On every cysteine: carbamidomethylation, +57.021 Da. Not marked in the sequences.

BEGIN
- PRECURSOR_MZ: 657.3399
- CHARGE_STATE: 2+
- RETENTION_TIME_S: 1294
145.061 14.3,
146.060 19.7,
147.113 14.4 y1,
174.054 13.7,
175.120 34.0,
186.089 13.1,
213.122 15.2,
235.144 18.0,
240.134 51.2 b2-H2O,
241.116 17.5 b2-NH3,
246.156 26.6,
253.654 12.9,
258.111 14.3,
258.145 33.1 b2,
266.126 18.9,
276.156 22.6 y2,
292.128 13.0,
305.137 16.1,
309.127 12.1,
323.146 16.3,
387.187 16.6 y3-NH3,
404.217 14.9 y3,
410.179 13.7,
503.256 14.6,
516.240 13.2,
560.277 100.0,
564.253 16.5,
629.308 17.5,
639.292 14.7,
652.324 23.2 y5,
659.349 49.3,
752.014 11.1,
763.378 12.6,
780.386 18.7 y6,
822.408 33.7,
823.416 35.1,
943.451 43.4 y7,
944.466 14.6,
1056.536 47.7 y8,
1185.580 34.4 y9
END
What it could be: {"KEIYQTFQEK": "confident, 99%"}
PTMs: none
Molecular formula: C60H92N14O19
Calculated mass: 1312.6663 Da
Precursor mass error: -0.8 ppm
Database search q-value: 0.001
Neutral mass: 1312.665 Da

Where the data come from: Sample details: organism: Plasmodium falciparum. Proteolysis: trypsin. Fragmentation was carried out by HCD.